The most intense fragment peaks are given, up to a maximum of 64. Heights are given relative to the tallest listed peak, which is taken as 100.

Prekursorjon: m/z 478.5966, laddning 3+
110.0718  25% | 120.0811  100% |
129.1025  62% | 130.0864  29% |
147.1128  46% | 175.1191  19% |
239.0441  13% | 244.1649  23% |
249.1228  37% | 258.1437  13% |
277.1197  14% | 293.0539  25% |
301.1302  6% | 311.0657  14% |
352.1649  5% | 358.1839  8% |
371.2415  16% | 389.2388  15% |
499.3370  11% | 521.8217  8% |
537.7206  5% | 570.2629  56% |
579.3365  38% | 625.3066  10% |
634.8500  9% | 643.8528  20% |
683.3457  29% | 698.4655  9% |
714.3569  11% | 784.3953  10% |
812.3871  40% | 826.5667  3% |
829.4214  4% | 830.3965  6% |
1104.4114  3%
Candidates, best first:
- FEDSEKAKKPVR | 0.99
Mods: none
Formula: C63H104N18O20
Mass error: +0.4 ppm
Matched intensity: 38%
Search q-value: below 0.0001
Source protein: Signal recognition particle receptor subunit alpha (Srpra, Q9DBG7)
Location: 139-150
Organism: Mus musculus
Measured neutral mass: 1432.768 Da
Order not shown by the fragments: S4-E5, A7-K8, P10-V11
Peak labels: [(120.0811, "immonium F"), (175.1191, "y1+"), (249.1228, "a2+"), (277.1197, "b2+"), (371.2415, "y3+"), (499.3370, "y4+"), (521.8217, "y9++"), (579.3365, "y10++"), (634.8500, "y11-H2O++"), (643.8528, "y11++"), (698.4655, "y6+"), (826.5667, "y7+")]

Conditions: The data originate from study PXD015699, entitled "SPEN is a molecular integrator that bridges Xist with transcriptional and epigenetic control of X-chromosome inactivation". Species of origin: Mus musculus. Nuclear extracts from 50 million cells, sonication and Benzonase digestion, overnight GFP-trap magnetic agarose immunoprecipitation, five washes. Experimental condition: material: nuclear extract; extract: GFP-trap immunoprecipitate. Protein cleavage by trypsin. MS instrument: Q Exactive HF-X | fragmentation: HCD.